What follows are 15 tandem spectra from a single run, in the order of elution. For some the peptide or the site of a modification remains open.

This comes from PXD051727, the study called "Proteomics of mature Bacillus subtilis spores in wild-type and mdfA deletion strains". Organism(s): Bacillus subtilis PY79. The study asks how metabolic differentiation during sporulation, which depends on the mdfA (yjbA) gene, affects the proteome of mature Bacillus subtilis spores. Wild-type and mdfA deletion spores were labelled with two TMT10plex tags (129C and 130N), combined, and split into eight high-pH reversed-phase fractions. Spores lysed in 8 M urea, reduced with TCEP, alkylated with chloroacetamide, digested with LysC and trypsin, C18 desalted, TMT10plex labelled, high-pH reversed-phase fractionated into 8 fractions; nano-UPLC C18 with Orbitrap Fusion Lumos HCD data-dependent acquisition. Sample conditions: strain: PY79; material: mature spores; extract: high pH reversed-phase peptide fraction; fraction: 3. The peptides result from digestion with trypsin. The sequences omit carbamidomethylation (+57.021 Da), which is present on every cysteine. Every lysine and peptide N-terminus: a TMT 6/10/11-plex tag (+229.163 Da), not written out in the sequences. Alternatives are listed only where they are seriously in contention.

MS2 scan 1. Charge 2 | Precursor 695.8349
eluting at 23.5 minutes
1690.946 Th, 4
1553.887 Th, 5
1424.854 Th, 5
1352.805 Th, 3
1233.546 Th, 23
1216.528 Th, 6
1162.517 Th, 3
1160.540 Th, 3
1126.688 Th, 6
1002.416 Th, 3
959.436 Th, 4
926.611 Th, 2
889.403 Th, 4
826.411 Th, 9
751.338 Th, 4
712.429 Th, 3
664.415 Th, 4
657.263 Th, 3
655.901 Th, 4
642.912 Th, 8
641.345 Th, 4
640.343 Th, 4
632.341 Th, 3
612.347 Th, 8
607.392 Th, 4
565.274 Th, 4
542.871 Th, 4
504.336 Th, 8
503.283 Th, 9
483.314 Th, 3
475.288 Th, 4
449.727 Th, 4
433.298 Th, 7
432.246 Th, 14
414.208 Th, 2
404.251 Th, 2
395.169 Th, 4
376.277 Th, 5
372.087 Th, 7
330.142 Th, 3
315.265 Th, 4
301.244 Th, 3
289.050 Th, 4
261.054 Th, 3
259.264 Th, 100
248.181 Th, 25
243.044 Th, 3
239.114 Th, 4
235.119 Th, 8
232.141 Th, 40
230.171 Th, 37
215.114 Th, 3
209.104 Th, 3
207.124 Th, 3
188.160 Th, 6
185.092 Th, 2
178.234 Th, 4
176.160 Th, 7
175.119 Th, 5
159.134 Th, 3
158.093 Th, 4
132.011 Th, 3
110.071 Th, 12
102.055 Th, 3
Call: W(ox)AHGEAFDGR, 0.90
Peak assignments: 102.055: imm. E, 110.071: imm. H, 158.093: y1-NH3, 175.119: y1, 215.114: y2-NH3, 230.171: whole tag, 232.141: y2, 330.142: y3-NH3, 395.169: internal-AHGE, 404.251: a1, 432.246: b1, 475.288: a2, 503.283: b2, 565.274: y5, 612.347: a3, 640.343: b3, 751.338: y7, 826.411: b5, 959.436: y9

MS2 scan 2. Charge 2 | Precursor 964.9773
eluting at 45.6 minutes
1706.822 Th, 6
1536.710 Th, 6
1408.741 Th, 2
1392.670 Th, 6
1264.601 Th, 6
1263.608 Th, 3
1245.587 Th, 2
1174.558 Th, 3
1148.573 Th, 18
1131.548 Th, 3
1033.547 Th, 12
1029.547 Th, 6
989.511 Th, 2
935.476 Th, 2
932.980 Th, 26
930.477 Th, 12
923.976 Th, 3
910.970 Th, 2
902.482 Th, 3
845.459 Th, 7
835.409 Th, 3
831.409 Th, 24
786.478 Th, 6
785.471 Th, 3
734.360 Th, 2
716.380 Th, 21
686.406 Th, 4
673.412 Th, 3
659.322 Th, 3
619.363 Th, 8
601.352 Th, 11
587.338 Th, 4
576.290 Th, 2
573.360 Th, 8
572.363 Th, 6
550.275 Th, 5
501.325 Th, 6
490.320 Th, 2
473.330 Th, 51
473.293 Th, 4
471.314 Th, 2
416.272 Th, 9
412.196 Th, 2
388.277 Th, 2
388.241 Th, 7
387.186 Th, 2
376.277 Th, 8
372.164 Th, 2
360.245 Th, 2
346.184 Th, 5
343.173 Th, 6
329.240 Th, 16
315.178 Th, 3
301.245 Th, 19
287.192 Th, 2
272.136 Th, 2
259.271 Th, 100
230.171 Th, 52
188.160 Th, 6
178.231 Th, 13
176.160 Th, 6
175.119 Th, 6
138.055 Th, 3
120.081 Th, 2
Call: VSGQN(deam)DVVTGTFM(ox)GNR as its M+1 isotope, 0.45
Peak assignments: 120.081: imm. F, 175.119: y1, 230.171: whole tag, 272.136: y2-NH3, 301.245: a1, 329.240: b1, 346.184: y3, 388.277: a2, 416.272: b2, 473.293: b3, 573.360: a4, 576.290: y5-CH4SO, 601.352: b4, 716.380: b5, 734.360: y7-CH4SO, 831.409: b6, 835.409: y8-CH4SO, 902.482: a7, 930.477: b7, 1029.547: b8, 1033.547: y10-CH4SO, 1148.573: y11-CH4SO, 1263.608: y12-CH4SO, 1264.601: y12-CH4SO 13C

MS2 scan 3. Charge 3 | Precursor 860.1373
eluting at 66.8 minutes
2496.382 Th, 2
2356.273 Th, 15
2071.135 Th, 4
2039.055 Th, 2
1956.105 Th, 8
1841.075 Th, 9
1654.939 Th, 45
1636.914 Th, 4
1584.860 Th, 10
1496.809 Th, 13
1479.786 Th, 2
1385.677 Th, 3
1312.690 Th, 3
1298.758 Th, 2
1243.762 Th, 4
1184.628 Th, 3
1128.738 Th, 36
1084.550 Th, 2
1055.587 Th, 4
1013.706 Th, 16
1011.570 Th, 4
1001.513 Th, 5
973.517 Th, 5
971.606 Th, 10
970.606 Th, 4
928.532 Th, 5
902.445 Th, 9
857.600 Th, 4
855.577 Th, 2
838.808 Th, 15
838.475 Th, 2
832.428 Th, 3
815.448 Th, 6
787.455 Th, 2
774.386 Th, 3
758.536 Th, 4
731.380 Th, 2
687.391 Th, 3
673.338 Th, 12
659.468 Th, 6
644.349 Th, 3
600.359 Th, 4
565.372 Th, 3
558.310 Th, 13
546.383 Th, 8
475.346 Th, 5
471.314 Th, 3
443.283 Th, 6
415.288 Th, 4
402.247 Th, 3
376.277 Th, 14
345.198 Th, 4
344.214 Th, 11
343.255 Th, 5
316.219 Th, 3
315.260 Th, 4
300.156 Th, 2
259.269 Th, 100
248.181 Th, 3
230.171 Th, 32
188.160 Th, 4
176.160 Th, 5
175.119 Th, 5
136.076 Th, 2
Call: NVN(deam)DTQVM(ox)VSDDRVVIAVK as its M+1 isotope, 0.90
Peak assignments: 230.171: whole tag, 316.219: a1, 344.214: b1, 376.277: y1, 415.288: a2, 443.283: b2, 475.346: y2, 546.383: y3, 558.310: b3, 659.468: y4, 673.338: b4, 758.536: y5, 774.386: b5, 838.475: p-CH4SO+++, 838.808: p-CH4SO+++ 13C, 857.600: y6, 902.445: b6, 973.517: a7, 1001.513: b7, 1013.706: y7, 1084.550: b8-CH4SO, 1128.738: y8, 1243.762: y9, 1385.677: b11-CH4SO, 1841.075: y15-CH4SO, 1956.105: y16-CH4SO, 2039.055: b17-CH4SO, 2071.135: y17-CH4SO

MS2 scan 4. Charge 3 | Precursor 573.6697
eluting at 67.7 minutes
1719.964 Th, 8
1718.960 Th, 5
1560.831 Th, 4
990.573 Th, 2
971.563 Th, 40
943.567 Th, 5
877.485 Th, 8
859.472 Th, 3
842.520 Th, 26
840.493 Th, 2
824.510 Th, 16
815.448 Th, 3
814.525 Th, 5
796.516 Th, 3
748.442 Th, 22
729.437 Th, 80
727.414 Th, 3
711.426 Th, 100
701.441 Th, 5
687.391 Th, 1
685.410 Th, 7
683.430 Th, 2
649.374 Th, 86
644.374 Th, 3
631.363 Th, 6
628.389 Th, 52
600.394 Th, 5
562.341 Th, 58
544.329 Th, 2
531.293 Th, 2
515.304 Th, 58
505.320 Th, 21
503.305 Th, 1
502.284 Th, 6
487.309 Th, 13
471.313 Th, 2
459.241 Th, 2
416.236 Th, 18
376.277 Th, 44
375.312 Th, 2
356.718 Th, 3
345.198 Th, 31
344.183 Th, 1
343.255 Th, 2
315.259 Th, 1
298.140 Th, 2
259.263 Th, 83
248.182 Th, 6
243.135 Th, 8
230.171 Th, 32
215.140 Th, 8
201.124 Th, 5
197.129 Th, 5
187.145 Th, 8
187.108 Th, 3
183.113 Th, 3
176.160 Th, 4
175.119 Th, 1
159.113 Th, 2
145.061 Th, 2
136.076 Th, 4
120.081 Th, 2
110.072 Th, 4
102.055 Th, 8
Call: N(deam)AVITLEVSGEK, 0.99
Peak assignments: 102.055: imm. E, 145.061: internal-SG, 159.113: internal-VS-CO, 187.108: internal-VS, 187.145: internal-IT-CO, 197.129: internal-IT-H2O, 215.140: internal-IT, 230.171: whole tag, 243.135: internal-LE, 344.183: internal-TLE, 345.198: b1, 376.277: y1, 416.236: b2, 487.309: a3, 505.320: y2, 515.304: b3, 544.329: y3-H2O, 562.341: y3, 600.394: a4, 628.389: b4, 631.363: y4-H2O, 649.374: y4, 701.441: a5, 711.426: b5-H2O, 729.437: b5, 748.442: y5, 814.525: a6, 824.510: b6-H2O, 842.520: b6, 859.472: y6-H2O, 877.485: y6, 943.567: a7, 971.563: b7, 990.573: y7

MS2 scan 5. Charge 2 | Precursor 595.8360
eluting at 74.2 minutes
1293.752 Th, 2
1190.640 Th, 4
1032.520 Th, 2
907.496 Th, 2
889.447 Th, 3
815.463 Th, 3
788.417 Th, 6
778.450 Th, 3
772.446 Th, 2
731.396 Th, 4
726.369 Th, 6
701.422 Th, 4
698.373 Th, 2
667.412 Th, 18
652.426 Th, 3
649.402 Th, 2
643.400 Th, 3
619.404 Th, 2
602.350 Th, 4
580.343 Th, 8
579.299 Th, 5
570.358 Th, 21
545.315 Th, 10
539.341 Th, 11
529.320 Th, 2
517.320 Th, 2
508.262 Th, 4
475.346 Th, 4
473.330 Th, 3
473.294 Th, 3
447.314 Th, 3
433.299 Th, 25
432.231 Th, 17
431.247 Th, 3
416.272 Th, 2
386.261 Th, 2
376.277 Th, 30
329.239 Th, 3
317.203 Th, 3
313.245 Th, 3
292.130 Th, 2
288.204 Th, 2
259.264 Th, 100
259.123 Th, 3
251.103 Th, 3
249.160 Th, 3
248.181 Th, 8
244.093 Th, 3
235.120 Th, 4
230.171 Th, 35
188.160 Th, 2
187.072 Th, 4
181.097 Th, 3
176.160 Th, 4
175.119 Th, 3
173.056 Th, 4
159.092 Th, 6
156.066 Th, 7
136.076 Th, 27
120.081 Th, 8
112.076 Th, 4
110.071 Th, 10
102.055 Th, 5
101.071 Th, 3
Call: no peptide assigned

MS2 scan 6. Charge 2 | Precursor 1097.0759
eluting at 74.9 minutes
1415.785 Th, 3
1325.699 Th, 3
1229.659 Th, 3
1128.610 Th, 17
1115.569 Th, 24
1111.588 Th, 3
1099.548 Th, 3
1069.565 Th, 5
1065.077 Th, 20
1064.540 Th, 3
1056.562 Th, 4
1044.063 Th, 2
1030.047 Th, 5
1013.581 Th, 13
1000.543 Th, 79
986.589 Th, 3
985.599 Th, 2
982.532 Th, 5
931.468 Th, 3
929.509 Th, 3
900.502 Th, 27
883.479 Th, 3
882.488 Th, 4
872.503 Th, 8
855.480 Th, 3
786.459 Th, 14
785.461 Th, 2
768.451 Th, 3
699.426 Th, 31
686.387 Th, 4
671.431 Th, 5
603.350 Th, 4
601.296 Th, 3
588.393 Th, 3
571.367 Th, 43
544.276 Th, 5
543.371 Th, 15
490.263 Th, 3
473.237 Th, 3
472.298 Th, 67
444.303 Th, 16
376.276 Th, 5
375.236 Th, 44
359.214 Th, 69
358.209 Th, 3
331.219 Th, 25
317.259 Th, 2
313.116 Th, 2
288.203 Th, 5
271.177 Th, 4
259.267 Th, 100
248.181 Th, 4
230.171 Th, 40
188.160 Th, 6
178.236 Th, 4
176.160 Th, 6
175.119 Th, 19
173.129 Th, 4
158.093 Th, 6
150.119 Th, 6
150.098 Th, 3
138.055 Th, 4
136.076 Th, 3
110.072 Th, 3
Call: ELVQSNLN(deam)AGSVM(ox)LDSLR as its M+1 isotope, 0.90
Peak assignments: 158.093: y1-NH3, 175.119: y1, 230.171: whole tag, 271.177: y2-NH3, 288.203: y2, 331.219: a1, 358.209: y3-NH3, 359.214: b1, 375.236: y3, 444.303: a2, 472.298: b2, 473.237: y4-NH3, 490.263: y4, 543.371: a3, 571.367: b3, 603.350: y5, 671.431: a4, 686.387: y6-CH4SO, 699.426: b4, 768.451: b5-H2O, 786.459: b5, 872.503: a6, 882.488: b6-H2O, 883.479: b6-NH3, 900.502: b6, 929.509: y9-CH4SO, 1000.543: y10-CH4SO, 1013.581: b7, 1064.540: y10, 1111.588: b8-NH3, 1115.569: y11-CH4SO, 1128.610: b8, 1325.699: b11-H2O

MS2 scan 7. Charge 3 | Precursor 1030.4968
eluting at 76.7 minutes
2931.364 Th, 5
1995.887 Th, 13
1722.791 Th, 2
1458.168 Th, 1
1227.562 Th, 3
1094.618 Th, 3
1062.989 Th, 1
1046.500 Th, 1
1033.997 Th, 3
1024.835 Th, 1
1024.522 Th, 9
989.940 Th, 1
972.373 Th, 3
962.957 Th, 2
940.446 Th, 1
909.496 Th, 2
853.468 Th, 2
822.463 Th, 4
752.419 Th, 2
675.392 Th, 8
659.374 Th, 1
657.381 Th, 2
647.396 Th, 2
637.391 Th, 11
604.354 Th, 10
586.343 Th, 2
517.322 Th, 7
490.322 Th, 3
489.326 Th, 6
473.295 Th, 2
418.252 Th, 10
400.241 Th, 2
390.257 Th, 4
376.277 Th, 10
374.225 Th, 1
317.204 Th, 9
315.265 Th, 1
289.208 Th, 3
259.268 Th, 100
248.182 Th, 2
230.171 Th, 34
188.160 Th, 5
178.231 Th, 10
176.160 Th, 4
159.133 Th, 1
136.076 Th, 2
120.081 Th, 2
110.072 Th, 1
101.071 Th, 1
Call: STVSAFSDQYQQETGDQLTDFNK with a sodium ion in place of a proton (+21.982 Da); the site is not settled, 0.90
Peak assignments: 101.071: imm. Q, 120.081: imm. F, 136.076: imm. Y, 230.171: whole tag, 289.208: a1, 317.204: b1, 376.277: y1, 390.257: a2, 400.241: b2-H2O, 418.252: b2, 473.295: y2-NH3, 489.326: a3, 490.322: y2, 517.322: b3, 586.343: b4-H2O, 604.354: b4, 637.391: y3, 647.396: a5, 657.381: b5-H2O, 675.392: b5, 752.419: y4, 822.463: b6, 853.468: y5, 909.496: b7, 1024.522: b8, 1024.835: p-NH3+++, 1094.618: y7, 1722.791: b13, 1995.887: b16

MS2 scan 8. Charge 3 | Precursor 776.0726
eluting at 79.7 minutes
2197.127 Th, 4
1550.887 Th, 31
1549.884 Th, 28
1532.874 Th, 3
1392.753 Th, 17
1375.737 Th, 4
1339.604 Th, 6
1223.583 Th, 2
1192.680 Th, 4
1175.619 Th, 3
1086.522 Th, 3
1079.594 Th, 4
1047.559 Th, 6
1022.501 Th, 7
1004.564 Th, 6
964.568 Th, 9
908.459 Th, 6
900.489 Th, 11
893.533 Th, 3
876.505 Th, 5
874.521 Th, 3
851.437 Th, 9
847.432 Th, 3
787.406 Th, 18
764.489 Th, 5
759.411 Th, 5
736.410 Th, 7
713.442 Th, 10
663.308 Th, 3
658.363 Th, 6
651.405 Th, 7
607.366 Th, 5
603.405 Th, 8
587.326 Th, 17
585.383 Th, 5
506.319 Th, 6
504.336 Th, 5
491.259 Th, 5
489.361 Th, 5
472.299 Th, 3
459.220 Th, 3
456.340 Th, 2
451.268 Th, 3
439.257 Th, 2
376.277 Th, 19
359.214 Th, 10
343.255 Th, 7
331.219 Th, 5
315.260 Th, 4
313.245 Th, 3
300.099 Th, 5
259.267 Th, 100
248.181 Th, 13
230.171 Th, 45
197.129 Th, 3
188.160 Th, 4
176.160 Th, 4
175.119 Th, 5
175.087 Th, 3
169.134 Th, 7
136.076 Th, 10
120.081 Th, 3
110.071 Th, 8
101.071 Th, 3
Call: ILEQYQVEM(ox)VAIGN(deam)GTASR as its M+1 isotope, 0.80
Peak assignments: 101.071: imm. Q, 136.076: imm. Y, 175.119: y1, 230.171: whole tag, 315.260: a1, 343.255: b1, 456.340: b2, 491.259: y5, 585.383: b3, 663.308: y7, 713.442: b4, 847.432: y9, 876.505: b5, 1004.564: b6

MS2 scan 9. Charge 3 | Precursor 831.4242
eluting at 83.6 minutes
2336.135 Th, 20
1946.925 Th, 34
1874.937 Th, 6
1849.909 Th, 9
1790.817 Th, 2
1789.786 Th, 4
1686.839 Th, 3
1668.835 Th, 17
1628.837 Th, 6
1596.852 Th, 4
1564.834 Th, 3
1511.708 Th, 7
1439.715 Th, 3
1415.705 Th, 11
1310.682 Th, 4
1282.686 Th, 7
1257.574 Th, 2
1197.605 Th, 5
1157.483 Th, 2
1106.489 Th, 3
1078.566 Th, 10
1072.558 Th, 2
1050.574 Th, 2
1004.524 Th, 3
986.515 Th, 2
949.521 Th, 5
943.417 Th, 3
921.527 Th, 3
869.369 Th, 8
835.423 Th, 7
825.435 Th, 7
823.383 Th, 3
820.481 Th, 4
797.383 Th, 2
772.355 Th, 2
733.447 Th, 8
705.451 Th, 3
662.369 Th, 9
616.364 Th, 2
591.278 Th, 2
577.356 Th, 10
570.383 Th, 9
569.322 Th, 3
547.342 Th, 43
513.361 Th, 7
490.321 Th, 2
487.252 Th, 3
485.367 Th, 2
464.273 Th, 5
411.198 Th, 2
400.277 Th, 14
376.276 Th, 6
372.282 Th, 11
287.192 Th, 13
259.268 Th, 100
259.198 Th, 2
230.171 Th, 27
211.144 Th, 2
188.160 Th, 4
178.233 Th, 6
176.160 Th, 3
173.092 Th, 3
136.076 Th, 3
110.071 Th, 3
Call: GILGYSEEPLVSGDYNGNK + a sodium ion in place of a proton (+21.982 Da) (site open), 0.90
Peak assignments: 136.076: imm. Y, 230.171: whole tag, 259.198: a1, 287.192: b1, 372.282: a2, 376.276: y1, 400.277: b2, 485.367: a3, 490.321: y2, 513.361: b3, 547.342: y3, 570.383: b4, 705.451: a5, 733.447: b5, 820.481: b6, 825.435: p-H2O+++, 921.527: a7, 949.521: b7, 1197.605: b9, 1282.686: a10, 1310.682: b10, 1668.835: b14

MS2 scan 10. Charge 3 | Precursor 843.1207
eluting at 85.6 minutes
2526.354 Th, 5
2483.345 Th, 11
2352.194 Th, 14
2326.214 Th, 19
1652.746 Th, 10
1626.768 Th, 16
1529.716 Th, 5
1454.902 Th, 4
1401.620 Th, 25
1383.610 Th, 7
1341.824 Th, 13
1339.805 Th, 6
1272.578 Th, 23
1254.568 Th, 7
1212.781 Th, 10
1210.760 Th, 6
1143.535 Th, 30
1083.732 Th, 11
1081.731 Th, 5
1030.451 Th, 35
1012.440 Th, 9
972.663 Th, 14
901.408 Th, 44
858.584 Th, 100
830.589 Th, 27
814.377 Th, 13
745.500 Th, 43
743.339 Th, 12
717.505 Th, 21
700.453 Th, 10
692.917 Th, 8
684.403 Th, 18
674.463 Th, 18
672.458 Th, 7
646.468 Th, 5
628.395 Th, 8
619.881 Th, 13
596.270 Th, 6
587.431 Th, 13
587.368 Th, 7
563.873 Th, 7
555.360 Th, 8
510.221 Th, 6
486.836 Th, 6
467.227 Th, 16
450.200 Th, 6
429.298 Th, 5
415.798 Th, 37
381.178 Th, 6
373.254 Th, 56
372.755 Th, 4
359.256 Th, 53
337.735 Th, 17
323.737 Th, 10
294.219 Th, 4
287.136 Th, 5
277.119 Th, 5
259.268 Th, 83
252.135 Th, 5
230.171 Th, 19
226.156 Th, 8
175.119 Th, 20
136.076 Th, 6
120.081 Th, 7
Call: none found

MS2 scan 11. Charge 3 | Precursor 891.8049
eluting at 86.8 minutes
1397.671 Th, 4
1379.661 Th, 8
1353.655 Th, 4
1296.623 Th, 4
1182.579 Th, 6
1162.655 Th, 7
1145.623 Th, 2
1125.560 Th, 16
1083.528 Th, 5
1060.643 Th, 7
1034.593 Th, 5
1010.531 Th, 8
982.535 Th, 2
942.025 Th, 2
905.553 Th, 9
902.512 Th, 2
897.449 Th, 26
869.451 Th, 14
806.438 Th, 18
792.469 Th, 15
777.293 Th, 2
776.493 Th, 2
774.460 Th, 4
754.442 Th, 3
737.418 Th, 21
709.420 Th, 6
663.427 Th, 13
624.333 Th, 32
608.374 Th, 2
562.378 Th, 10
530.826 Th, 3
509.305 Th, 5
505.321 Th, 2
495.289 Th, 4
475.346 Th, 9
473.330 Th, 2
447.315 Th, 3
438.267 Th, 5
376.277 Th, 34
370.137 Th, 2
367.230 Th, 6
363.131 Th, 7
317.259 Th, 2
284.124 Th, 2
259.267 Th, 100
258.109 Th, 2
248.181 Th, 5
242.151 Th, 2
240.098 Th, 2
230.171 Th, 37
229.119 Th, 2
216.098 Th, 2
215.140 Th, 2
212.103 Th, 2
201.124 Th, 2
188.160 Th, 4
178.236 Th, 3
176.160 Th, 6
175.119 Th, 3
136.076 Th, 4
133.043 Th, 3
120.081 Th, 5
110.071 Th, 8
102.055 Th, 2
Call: HAADLCIN(deam)GNTIQEIETSVK as its M+1 isotope, 0.90
Peak assignments: 102.055: imm. E, 110.071: imm. H, 133.043: imm. C(cam), 201.124: internal-DL-CO, 215.140: internal-TI, 216.098: internal-NT, 229.119: internal-DL, 230.171: whole tag, 240.098: internal-QE-H2O, 242.151: internal-IQ, 258.109: internal-QE, 367.230: b1, 376.277: y1, 438.267: b2, 475.346: y2, 509.305: b3, 562.378: y3, 624.333: b4, 663.427: y4, 709.420: a5, 737.418: b5, 774.460: y5-H2O, 792.469: y5, 869.451: a6, 897.449: b6, 905.553: y6, 982.535: a7, 1010.531: b7, 1034.593: y7, 1125.560: b8, 1145.623: y8-NH3, 1162.655: y8, 1182.579: b9, 1296.623: b10, 1379.661: b11-H2O, 1397.671: b11

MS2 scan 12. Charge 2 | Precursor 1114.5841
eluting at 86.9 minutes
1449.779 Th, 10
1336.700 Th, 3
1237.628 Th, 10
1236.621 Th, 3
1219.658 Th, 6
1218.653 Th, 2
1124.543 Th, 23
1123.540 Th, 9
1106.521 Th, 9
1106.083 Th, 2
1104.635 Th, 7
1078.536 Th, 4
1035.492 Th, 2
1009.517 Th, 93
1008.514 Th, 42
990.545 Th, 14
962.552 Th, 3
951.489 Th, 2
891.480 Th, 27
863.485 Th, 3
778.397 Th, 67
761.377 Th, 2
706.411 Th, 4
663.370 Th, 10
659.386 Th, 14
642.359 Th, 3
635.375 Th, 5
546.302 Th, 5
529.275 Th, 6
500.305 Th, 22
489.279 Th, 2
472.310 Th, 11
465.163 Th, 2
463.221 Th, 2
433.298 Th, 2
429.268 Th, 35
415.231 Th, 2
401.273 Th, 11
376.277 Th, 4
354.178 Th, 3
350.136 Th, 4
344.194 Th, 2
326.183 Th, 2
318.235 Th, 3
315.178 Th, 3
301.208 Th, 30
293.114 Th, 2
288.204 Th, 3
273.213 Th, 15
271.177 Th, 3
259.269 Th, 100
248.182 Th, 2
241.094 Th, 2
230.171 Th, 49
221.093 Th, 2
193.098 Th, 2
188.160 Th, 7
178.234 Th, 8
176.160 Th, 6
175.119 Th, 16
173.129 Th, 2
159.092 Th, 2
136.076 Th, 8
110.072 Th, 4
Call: AQAYDLVLN(deam)GYELGGGSIR as its M+2 isotope, 0.90
Peak assignments: 136.076: imm. Y, 175.119: y1, 193.098: internal-GY-CO, 221.093: internal-GY, 230.171: whole tag, 271.177: y2-NH3, 273.213: a1, 288.204: y2, 293.114: internal-YE, 301.208: b1, 350.136: internal-AYD, 401.273: a2, 415.231: y4-NH3, 429.268: b2, 463.221: internal-AYDL, 465.163: internal-N(deam)GYE, 472.310: a3, 489.279: y5, 500.305: b3, 529.275: y6-NH3, 546.302: y6, 635.375: a4, 642.359: y7-NH3, 659.386: y7, 663.370: b4, 778.397: b5, 863.485: a6, 891.480: b6, 951.489: y9, 962.552: a7, 990.545: b7, 1008.514: y10, 1009.517: y10 13C, 1106.521: y11-NH3, 1123.540: y11, 1124.543: y11 13C, 1218.653: b9, 1219.658: b9 13C, 1236.621: y12, 1237.628: y12 13C

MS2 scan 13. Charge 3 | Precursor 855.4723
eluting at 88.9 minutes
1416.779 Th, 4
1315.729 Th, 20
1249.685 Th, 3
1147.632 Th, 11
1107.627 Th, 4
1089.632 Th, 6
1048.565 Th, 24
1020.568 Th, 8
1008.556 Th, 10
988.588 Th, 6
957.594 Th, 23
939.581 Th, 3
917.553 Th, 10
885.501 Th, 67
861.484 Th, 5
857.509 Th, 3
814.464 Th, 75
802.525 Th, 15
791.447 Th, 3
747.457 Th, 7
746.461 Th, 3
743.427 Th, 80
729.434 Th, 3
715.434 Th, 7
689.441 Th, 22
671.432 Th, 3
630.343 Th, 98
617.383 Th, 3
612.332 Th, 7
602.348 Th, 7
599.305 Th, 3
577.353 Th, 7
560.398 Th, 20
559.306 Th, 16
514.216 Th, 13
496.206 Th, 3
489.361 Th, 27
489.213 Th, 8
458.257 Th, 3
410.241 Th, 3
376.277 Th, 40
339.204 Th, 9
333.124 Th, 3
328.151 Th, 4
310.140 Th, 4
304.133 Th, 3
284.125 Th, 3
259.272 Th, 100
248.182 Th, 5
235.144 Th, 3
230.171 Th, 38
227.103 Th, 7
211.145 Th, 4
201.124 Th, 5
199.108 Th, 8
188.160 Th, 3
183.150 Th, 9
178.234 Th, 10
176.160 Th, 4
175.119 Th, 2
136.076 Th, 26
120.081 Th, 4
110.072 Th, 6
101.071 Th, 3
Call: GGNTAIAAYVTPETADIEALK as its M+1 isotope, 0.99
Peak assignments: 136.076: imm. Y, 199.108: internal-TP, 201.124: internal-VT, 227.103: internal-PE, 230.171: whole tag, 310.140: internal-TPE-H2O, 328.151: internal-TPE, 376.277: y1, 458.257: b3, 489.361: y2, 514.216: internal-PETAD, 559.306: b4, 560.398: y3, 602.348: a5, 612.332: b5-H2O, 630.343: b5, 671.432: y4-H2O, 689.441: y4, 715.434: a6, 743.427: b6, 802.525: y5, 814.464: b7, 857.509: a8, 885.501: b8, 917.553: y6, 988.588: y7, 1020.568: a9, 1048.565: b9, 1089.632: y8, 1147.632: b10, 1315.729: y10, 1416.779: y11

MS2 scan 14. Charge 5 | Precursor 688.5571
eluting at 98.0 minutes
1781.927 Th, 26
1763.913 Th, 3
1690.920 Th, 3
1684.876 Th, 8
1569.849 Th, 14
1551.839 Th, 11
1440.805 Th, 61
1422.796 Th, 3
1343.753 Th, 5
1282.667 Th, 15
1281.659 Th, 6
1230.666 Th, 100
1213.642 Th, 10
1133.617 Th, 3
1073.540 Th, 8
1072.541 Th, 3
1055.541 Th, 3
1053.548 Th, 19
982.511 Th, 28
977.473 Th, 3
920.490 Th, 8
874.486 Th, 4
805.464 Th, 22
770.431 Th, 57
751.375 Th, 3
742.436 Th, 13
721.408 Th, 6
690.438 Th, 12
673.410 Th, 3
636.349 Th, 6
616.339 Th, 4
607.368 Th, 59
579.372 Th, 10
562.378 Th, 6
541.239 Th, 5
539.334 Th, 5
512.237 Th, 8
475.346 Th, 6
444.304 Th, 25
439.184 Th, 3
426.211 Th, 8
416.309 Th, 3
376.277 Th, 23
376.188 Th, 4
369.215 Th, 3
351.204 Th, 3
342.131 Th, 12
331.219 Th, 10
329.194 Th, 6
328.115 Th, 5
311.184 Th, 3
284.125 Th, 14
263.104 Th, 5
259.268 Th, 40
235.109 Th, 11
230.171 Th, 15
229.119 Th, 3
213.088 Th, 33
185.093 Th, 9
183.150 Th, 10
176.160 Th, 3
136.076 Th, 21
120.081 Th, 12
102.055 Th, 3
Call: TLYYPDAIDFLDPDEPIPGRN(deam)DQSVK as its M+1 isotope, 0.90
Peak assignments: 102.055: imm. E, 120.081: imm. F, 136.076: imm. Y, 185.093: internal-PD-CO, 213.088: internal-PD, 229.119: internal-ID, 230.171: whole tag, 235.109: internal-DF-CO, 263.104: internal-DF, 284.125: internal-PDA, 311.184: internal-PGR, 328.115: internal-DPD, 331.219: b1, 342.131: internal-PDE, 376.188: internal-IDF, 376.277: y1, 416.309: a2, 426.211: internal-PGRN(deam), 439.184: internal-PDEP, 444.304: b2, 475.346: y2, 512.237: internal-PDAID, 541.239: internal-PGRN(deam)D, 562.378: y3, 579.372: a3, 607.368: b3, 636.349: internal-PIPGRN(deam), 673.410: y4-NH3, 690.438: y4, 742.436: a4, 770.431: b4, 805.464: y5, 920.490: y6, 982.511: b6, 1053.548: b7, 1133.617: y8, 1213.642: y9-NH3, 1230.666: y9, 1281.659: b9, 1282.667: b9 13C, 1343.753: y10, 1422.796: y11-H2O, 1440.805: y11, 1551.839: y12-H2O, 1569.849: y12, 1684.876: y13, 1763.913: y14-H2O, 1781.927: y14

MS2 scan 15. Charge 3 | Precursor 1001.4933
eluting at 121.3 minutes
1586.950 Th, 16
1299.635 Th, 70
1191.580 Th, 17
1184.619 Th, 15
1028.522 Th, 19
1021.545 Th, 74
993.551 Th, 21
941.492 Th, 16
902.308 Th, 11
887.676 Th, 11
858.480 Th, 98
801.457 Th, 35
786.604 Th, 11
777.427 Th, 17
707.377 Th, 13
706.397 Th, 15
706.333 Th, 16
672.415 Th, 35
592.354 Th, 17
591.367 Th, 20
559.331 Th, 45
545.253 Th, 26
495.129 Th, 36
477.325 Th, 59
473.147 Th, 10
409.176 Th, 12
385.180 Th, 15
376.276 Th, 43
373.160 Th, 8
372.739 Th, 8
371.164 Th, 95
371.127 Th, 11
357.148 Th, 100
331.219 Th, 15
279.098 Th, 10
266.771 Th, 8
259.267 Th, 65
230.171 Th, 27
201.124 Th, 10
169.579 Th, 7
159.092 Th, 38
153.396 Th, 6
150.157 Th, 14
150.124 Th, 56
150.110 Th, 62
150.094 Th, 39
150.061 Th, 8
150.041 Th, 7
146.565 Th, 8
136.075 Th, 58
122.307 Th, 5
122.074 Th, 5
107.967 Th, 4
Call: TVEIEGYYDINVWYSYADN(deam)TK, 0.85
Peak assignments: 136.075: imm. Y, 159.092: imm. W, 230.171: whole tag, 279.098: internal-YD, 331.219: b1, 376.276: y1, 477.325: y2, 559.331: b3, 592.354: y3, 672.415: b4, 707.377: y4, 801.457: b5, 858.480: b6, 993.551: a7, 1021.545: b7, 1028.522: y7, 1184.619: b8, 1191.580: y8, 1299.635: b9